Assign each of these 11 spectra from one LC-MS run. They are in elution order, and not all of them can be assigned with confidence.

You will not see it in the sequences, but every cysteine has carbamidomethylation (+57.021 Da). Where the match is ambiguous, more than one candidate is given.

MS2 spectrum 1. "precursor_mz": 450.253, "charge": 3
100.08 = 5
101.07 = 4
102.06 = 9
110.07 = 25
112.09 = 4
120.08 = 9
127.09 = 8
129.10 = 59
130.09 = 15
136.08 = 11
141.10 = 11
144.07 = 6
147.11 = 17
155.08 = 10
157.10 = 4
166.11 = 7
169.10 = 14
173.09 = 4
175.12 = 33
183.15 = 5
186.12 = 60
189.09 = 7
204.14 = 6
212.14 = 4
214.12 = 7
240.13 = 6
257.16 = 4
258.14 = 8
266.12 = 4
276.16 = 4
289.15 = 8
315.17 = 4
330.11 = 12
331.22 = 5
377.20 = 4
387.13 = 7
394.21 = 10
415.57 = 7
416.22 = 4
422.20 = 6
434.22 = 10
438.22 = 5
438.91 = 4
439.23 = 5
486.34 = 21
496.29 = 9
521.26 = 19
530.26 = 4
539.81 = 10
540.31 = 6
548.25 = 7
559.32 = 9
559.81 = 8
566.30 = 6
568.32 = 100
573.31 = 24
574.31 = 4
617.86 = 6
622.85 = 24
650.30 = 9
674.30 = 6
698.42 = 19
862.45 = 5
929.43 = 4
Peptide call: NVGSHRPD(+14.02)VVVR
Estimated probability: 0.80
Could also be: another sequence or form (prob. 0.20)
Labelled peaks: 110.07 (imm H), 112.09 (imm R-NH3), 175.12 (y_1), 186.12 (a_2), 214.12 (b_2), 257.16 (y_2-NH3), 438.22 (int(GSHR)), 496.29 (y_8²⁺), 539.81 (y_9²⁺), 559.32 (y_10-H2O²⁺), 559.81 (y_10-NH3²⁺), 568.32 (y_10²⁺), 617.86 (y_11²⁺), 698.42 (y_6)

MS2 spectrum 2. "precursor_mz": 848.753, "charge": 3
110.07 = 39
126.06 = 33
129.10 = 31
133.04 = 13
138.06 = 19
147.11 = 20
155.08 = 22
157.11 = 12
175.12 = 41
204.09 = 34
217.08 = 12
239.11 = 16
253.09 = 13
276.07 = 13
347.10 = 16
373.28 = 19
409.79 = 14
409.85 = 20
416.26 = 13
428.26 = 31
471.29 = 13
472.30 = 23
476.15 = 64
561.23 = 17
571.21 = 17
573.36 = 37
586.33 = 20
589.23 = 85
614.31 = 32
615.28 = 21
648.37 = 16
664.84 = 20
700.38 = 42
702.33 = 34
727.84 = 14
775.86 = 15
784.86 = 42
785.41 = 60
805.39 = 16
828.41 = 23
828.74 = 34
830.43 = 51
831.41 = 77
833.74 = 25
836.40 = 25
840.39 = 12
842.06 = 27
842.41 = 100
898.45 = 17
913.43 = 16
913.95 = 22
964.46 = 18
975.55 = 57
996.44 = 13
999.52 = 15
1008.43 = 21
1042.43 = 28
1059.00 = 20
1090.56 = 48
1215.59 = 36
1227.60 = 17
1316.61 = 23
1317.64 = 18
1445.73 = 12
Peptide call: RPLTMGNQTSETHDKFNSAPGVR as its M+1 isotope
Estimated probability: 0.90
Calculated mass: 2542.2347 Da
Explained intensity: 44%
Source protein: Uncharacterized protein (DPMN_008946, A0A9D4MX61)
Location: 109-131
Residues whose order the peaks leave open: R1-Q8, S10-E11, K15-F16, S18-A19, P20-V22
Labelled peaks: 110.07 (imm H), 155.08 (int(PG)), 157.11 (y_1-H2O), 175.12 (y_1), 217.08 (int(SE)), 239.11 (int(TH)), 253.09 (int(HD)), 428.26 (y_4), 586.33 (y_6), 614.31 (y_11²⁺), 664.84 (y_12²⁺), 700.38 (y_7), 775.86 (b_14-H2O²⁺), 784.86 (b_14²⁺), 830.43 (y_8-NH3), 840.39 (b_15-NH3²⁺), 842.41 (parent-H2O³⁺), 898.45 (b_8), 913.43 (b_16-H2O²⁺), 913.95 (b_16-NH3²⁺), 964.46 (y_18-NH3²⁺), 975.55 (y_9), 999.52 (b_9), 1090.56 (y_10), 1215.59 (b_11), 1227.60 (y_11), 1316.61 (b_12)

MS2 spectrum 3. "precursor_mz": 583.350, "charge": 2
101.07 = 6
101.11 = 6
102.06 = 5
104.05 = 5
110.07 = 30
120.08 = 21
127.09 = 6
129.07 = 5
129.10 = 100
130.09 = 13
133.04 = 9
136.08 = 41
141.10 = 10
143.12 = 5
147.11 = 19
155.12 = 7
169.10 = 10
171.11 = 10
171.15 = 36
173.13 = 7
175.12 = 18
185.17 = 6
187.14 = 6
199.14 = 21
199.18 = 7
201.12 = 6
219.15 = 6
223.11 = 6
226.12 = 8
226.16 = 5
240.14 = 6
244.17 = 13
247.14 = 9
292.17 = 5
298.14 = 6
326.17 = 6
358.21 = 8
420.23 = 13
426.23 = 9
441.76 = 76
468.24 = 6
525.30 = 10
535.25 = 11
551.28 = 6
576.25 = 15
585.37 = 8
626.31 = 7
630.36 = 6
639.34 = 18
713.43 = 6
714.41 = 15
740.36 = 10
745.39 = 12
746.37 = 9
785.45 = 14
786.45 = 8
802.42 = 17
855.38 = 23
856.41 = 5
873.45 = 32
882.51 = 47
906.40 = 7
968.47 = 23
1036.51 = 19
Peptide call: no confident match

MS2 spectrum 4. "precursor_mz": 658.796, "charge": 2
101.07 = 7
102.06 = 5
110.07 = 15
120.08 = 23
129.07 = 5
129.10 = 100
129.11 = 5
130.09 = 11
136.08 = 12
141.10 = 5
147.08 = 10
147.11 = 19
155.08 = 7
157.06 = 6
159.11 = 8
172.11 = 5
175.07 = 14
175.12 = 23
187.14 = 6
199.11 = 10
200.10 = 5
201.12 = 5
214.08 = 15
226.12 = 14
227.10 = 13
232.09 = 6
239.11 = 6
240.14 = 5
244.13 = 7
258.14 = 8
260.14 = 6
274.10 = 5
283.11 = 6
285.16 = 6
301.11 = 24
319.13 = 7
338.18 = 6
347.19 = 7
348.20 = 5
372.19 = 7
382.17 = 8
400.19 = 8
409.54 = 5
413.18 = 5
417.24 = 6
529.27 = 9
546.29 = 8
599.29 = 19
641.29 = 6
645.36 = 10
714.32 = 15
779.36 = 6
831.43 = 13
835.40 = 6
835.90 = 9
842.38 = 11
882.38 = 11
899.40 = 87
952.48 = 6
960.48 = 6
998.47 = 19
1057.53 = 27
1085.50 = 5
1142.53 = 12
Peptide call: SSGSVGQDNFYR
Estimated probability: 0.99
Calculated mass: 1315.5793 Da
Explained intensity: 49%
Source protein: Uncharacterized protein (DPMN_184266, A0A9D4I679)
Location: 3185-3196
Residues whose order the peaks leave open: N9-F10
Labelled peaks: 101.07 (imm Q), 120.08 (imm F), 129.11 (imm R), 136.08 (imm Y), 147.08 (a_2), 157.06 (b_2-H2O), 175.07 (b_2), 175.12 (y_1), 214.08 (b_3-H2O), 226.12 (int(GSV-H2O)), 232.09 (b_3), 244.13 (int(GSV)), 285.16 (int(VGQ)), 301.11 (b_4-H2O), 319.13 (b_4), 338.18 (y_2), 372.19 (int(SVGQ)), 400.19 (b_5-H2O), 413.18 (y_6-NH3²⁺), 599.29 (y_4), 714.32 (y_5), 842.38 (y_6), 882.38 (y_7-NH3), 899.40 (y_7), 998.47 (y_8), 1085.50 (y_9), 1142.53 (y_10)

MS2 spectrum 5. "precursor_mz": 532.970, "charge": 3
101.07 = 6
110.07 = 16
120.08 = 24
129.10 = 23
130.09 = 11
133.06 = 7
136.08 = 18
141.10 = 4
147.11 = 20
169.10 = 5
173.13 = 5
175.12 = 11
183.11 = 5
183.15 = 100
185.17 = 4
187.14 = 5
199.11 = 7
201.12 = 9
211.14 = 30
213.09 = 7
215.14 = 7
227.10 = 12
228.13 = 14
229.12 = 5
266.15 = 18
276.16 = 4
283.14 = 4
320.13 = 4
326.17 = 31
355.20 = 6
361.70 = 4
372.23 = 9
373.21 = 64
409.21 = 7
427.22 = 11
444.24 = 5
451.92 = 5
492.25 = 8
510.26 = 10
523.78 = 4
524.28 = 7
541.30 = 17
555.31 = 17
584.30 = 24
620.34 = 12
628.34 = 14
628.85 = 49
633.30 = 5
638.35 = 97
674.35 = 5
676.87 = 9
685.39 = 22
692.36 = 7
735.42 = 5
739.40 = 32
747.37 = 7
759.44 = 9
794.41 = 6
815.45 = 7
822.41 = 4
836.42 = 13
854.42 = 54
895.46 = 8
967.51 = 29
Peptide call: GAVIFGHRP(+15.99)VAITSR
Estimated probability: 0.35
Could also be: another sequence or form (prob. 0.65)
Labelled peaks: 101.07 (a_2), 110.07 (imm H), 120.08 (imm F), 175.12 (y_1), 228.13 (b_3), 555.31 (y_10²⁺), 628.85 (y_11²⁺), 685.39 (y_12²⁺), 759.44 (y_7)

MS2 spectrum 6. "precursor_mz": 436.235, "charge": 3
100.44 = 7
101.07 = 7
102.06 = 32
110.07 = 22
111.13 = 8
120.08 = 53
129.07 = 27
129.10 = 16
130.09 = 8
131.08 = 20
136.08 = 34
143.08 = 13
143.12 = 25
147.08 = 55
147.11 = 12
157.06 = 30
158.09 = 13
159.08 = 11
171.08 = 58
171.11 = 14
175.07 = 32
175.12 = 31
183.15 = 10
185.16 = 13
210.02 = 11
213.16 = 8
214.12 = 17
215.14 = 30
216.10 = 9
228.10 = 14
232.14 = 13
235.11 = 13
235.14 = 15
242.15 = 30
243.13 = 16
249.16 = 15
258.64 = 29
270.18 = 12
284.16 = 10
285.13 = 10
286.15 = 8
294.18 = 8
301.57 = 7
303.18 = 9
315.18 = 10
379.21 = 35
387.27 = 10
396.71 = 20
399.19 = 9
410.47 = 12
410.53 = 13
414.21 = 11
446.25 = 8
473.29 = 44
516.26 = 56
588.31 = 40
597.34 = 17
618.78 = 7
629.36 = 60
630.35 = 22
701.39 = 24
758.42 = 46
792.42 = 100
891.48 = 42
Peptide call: SSAGLVYLHFGR
Estimated probability: 0.99
Calculated mass: 1305.6830 Da
Explained intensity: 60%
Source protein: Uncharacterized protein (DPMN_000786, A0A9D4MHB6)
Location: 15-26
Residues whose order the peaks leave open: A3-L5
Labelled peaks: 101.07 (int(AG-CO)), 110.07 (imm H), 120.08 (imm F), 129.07 (int(AG)), 131.08 (int(SA-CO)), 136.08 (imm Y), 143.12 (int(GL-CO)), 147.08 (a_2), 157.06 (b_2-H2O), 158.09 (y_1-NH3), 159.08 (int(SA)), 171.11 (int(GL)), 175.07 (b_2), 175.12 (y_1), 185.16 (int(LV-CO)), 213.16 (int(LV)), 216.10 (int(SAG)), 228.10 (b_3-H2O), 232.14 (y_2), 242.15 (int(AGL)), 258.64 (y_4²⁺), 270.18 (int(GLV)), 285.13 (int(HF)), 315.18 (y_5²⁺), 379.21 (y_3), 396.71 (y_6²⁺), 414.21 (int(YLH)), 446.25 (y_7²⁺), 516.26 (y_4), 629.36 (y_5), 792.42 (y_6), 891.48 (y_7)

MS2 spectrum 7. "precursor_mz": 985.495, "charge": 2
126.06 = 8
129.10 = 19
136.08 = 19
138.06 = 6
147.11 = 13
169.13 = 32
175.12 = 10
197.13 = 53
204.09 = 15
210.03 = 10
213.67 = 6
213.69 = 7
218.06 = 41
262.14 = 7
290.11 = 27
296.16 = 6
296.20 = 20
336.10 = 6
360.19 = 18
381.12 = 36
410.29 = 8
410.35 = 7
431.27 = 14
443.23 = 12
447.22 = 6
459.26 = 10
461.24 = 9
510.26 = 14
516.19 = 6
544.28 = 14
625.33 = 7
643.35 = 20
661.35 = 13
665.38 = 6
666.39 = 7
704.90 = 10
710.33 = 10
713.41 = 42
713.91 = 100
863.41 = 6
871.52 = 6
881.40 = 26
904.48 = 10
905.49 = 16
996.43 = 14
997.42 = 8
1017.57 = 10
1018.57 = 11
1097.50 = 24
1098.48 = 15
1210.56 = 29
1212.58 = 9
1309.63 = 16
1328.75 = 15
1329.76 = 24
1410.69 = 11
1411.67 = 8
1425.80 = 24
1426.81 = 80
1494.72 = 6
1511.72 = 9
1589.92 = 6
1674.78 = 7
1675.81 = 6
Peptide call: GCYYPPTLITNVQTVSR as its M+1 isotope
Estimated probability: 0.85
Could also be: another sequence or form (prob. 0.15)
Calculated mass: 1967.9775 Da
Explained intensity: 42%
Residues whose order the peaks leave open: G1-C2, P6-L8, T10-S16
Labelled peaks: 136.08 (imm Y), 175.12 (y_1), 218.06 (b_2), 296.16 (int(PPT)), 381.12 (b_3), 443.23 (int(TNVQ)), 713.41 (y_13²⁺), 713.91 (y_13²⁺ iso1), 904.48 (y_8), 905.49 (y_8 iso1), 1017.57 (y_9), 1328.75 (y_12), 1329.76 (y_12 iso1), 1425.80 (y_13), 1426.81 (y_13 iso1)

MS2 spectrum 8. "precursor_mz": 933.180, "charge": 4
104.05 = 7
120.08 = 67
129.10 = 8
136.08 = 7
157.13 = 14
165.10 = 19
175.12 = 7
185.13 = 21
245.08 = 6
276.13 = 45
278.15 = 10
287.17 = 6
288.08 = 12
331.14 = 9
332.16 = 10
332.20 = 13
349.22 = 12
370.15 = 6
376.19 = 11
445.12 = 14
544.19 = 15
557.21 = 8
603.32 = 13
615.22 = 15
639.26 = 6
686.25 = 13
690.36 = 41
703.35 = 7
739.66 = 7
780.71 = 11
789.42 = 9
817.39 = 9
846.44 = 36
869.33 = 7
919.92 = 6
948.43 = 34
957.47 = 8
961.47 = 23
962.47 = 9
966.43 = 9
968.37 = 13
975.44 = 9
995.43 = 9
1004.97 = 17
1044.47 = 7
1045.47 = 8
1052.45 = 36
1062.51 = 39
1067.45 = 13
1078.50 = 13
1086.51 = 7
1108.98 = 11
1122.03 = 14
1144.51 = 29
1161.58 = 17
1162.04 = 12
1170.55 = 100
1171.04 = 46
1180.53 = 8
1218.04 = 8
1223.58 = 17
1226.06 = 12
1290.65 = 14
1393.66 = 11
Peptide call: TMHNTM(+15.99)FTAANGDRPDVDNIAFMVTDGVSNINSR as its M+2 isotope
Estimated probability: 0.40
Could also be: TMHNTMFTAANGDRPDVDNIAFM(+15.99)VTDGVSNINSR as its M+2 isotope (prob. 0.35); TMHNTMFTAAN(+0.98)GDRPDVDNIAFM(+15.99)VTDGVSNINSR as its M+1 isotope (prob. 0.05); another sequence or form (prob. 0.20)
Labelled peaks, assuming the first: 104.05 (imm M), 120.08 (imm F), 175.12 (y_1), 332.20 (int(IAF)), 370.15 (b_3), 376.19 (y_3), 603.32 (y_5), 690.36 (y_6), 789.42 (y_7), 846.44 (y_8), 961.47 (y_9), 1045.47 (y_10-NH3), 1062.51 (y_10), 1161.58 (y_11)

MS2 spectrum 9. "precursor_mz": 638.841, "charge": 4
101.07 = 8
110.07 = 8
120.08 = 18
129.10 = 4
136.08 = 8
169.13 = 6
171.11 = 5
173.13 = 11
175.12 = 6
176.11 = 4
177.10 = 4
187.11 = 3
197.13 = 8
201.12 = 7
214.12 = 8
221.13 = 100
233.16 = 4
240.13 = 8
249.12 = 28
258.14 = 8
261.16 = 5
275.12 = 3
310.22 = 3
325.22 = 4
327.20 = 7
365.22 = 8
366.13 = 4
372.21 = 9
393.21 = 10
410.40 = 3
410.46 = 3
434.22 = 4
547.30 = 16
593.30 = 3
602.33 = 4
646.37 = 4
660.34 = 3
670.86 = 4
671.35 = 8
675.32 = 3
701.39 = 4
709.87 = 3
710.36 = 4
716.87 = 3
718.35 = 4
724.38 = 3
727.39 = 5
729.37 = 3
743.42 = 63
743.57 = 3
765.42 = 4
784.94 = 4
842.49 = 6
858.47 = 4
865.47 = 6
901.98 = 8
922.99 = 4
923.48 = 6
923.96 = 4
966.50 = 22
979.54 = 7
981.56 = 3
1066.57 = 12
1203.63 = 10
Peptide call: TFLGSISDYIIHHSHVPVLVCR as its M+2 isotope
Estimated probability: 0.99
Calculated mass: 2549.3213 Da
Explained intensity: 75%
Source protein: UspA domain-containing protein (DPMN_004528, A0A9D4MRG4)
Location: 45-66
Residues whose order the peaks leave open: T1-F2, L3-I6, Y9-I10, V20-C21
Labelled peaks: 110.07 (imm H), 120.08 (imm F), 136.08 (imm Y), 169.13 (int(VP-CO)), 171.11 (int(LG)), 173.13 (int(SI-CO)), 175.12 (y_1), 197.13 (int(VP)), 201.12 (int(SI)), 221.13 (a_2), 233.16 (int(FL-CO)), 240.13 (int(LGS-H2O)), 249.12 (b_2), 258.14 (int(LGS)), 261.16 (int(FL)), 366.13 (int(SDY)), 372.21 (y_6²⁺), 434.22 (y_3), 547.30 (y_4), 602.33 (y_10²⁺), 646.37 (y_5), 670.86 (y_11²⁺), 671.35 (y_11²⁺ iso1), 727.39 (y_12²⁺), 743.42 (y_6), 842.49 (y_7), 865.47 (y_14²⁺), 922.99 (y_15²⁺), 923.48 (y_15²⁺ iso1), 966.50 (y_16²⁺), 979.54 (y_8), 1066.57 (y_9), 1203.63 (y_10)

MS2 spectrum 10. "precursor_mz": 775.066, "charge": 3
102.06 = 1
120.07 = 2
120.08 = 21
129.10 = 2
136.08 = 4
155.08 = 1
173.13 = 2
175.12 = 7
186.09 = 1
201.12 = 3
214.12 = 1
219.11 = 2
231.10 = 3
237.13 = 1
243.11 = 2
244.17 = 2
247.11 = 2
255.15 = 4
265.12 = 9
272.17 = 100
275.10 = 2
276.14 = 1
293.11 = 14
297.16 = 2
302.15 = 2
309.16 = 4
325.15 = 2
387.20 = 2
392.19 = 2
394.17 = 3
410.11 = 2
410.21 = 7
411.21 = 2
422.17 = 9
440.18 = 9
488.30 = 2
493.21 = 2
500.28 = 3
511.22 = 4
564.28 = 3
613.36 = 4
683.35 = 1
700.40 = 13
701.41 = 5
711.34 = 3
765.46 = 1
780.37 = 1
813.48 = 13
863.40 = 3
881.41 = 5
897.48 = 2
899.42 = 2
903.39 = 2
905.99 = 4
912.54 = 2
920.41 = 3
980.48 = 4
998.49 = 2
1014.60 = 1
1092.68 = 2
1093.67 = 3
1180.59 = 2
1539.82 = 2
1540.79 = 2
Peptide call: EYFAPPNTPGFSTVISLLDPR as its M+2 isotope
Estimated probability: 0.99
Calculated mass: 2320.1739 Da
Explained intensity: 76%
Source protein: Glucose-methanol-choline oxidoreductase N-terminal domain-containing protein (DPMN_140382, A0A9D4GAC5)
Location: 415-435
Residues whose order the peaks leave open: E1-Y2, P5-T8, P9-T13
Labelled peaks: 102.06 (a_1), 120.08 (imm F), 136.08 (imm Y), 155.08 (int(PG)), 173.13 (int(TV-CO)), 175.12 (y_1), 201.12 (int(TV)), 219.11 (int(FA)), 255.15 (y_2-NH3), 265.12 (a_2), 272.17 (y_2), 275.10 (b_2-H2O), 293.11 (b_2), 302.15 (int(PGF)), 309.16 (int(PPN)), 387.20 (y_3), 422.17 (b_3-H2O), 440.18 (b_3), 493.21 (b_4-H2O), 500.28 (y_4), 511.22 (b_4), 564.28 (int(PPNTPG)), 613.36 (y_5), 700.40 (y_6), 813.48 (y_7), 897.48 (y_17-NH3²⁺), 903.39 (b_8-NH3), 905.99 (y_17²⁺), 912.54 (y_8), 920.41 (b_8)

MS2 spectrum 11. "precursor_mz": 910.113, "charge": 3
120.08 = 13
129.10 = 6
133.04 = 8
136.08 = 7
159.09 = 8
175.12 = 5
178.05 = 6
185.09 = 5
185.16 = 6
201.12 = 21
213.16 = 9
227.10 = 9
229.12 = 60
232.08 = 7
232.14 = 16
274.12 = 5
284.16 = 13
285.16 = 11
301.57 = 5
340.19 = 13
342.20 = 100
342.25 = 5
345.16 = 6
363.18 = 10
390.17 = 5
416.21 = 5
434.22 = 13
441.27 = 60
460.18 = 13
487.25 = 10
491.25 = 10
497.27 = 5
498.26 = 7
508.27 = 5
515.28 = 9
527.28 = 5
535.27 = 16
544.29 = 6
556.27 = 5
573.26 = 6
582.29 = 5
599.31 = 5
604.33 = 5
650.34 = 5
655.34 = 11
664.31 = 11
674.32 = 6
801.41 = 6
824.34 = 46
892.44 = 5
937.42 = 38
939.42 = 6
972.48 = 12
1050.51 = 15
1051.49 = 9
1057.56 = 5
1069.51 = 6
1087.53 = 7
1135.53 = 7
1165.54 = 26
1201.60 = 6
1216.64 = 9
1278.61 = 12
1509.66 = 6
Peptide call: TTVNVFNDITLCALDIICETAMGR as its M+1 isotope
Estimated probability: 0.98
Calculated mass: 2726.3078 Da
Explained intensity: 49%
Residues whose order the peaks leave open: T1-N4, F6-A13
Labelled peaks: 120.08 (imm F), 133.04 (imm C(cam)), 175.12 (y_1), 185.09 (b_2-H2O), 232.14 (y_2), 284.16 (b_3-H2O), 342.20 (int(LDI)), 345.16 (int(LCA)), 363.18 (y_3), 416.21 (b_4), 434.22 (y_4), 460.18 (int(CALD)), 497.27 (b_5-H2O), 498.26 (b_5-NH3), 515.28 (b_5), 535.27 (y_5), 664.31 (y_6), 824.34 (y_7), 937.42 (y_8), 1050.51 (y_9), 1165.54 (y_10), 1278.61 (y_11)

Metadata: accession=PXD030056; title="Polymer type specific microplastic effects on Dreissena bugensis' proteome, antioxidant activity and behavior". The sample material stems from Dreissena rostriformis bugensis. Recorded for this sample: material: digestive gland. The peptides result from digestion with trypsin. The measurements were made on Q Exactive HF-X.